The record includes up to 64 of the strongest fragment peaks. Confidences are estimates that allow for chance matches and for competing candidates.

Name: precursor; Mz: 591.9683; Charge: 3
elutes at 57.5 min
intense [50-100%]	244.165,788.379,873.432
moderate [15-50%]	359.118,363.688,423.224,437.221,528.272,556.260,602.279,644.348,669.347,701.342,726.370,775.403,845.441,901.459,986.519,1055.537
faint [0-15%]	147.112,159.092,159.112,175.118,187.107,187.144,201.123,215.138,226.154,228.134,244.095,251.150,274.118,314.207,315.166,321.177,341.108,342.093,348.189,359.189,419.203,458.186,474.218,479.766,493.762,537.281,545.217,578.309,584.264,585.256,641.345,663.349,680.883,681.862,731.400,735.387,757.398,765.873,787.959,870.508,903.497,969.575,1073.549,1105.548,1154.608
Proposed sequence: (-17.03)-QLGHHIGFLSVQDDPK 99%
Error: -0.9 ppm
Intensity explained: 77%
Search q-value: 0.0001
Taxon: Mus musculus
Neutral mass: 1772.883 Da
Explained peaks:
y1: 147.112
internal SV-CO: 159.112
internal SV: 187.107
internal LS: 201.123
y2-H2O: 226.154
internal VQ: 228.134
y2: 244.165
internal HI: 251.150
internal SVQ: 315.166
internal FLS: 348.189
internal QDD: 359.118
y3: 359.189
b7++: 363.688
b4: 419.203
b8++: 437.221
internal VQDD: 458.186
y4: 474.218
b9++: 493.762
b10-H2O++: 528.272
b10++: 537.281
b5: 556.260
b11-NH3++: 578.309
y5-H2O: 584.264
y5-NH3: 585.256
y5: 602.279
b6: 669.347
y6: 701.342
b7: 726.370
b14++: 765.873
y7: 788.379
a8: 845.441
b8: 873.432
y8: 901.459
b9: 986.519
b10-H2O: 1055.537
b10: 1073.549
y10: 1105.548
b11-H2O: 1154.608

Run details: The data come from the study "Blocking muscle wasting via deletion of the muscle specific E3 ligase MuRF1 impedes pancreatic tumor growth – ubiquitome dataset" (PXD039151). organism=Mus musculus. Sample conditions: material: tibialis anterior muscle (pooled); extract: diGly (K-ε-GG) ubiquitin remnant peptide enrichment. Protease for the digest: trypsin. How were the spectra acquired? On Orbitrap Fusion Lumos, using HCD.